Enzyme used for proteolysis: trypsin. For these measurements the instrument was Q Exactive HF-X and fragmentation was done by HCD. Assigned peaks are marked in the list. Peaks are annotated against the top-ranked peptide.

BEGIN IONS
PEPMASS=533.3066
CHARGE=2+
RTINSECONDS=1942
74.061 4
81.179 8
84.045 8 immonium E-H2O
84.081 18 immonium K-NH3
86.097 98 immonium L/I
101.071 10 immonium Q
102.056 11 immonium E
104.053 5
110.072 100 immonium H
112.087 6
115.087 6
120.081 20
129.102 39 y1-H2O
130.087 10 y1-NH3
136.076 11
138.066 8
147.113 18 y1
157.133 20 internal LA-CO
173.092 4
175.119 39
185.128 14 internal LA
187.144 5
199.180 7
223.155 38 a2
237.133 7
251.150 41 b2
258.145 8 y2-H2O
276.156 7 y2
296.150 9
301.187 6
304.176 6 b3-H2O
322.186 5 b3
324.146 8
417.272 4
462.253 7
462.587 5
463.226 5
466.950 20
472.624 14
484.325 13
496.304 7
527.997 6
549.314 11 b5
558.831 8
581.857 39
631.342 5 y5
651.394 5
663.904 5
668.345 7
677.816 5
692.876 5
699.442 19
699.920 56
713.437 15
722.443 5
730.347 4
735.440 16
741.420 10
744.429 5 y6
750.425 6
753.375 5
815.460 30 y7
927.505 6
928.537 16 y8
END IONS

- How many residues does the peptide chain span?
  The peptide has 9 residues.

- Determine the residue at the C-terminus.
  Lysine, written K.

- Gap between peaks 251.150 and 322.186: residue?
  Subtraction gives 71.036, which matches the residue mass of alanine (A) (71.037).

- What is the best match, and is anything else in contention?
  HLALNLQEK
Confidence: very strong, 99%

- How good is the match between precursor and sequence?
  Error in ppm: +0.8 (calculated m/z 533.3062).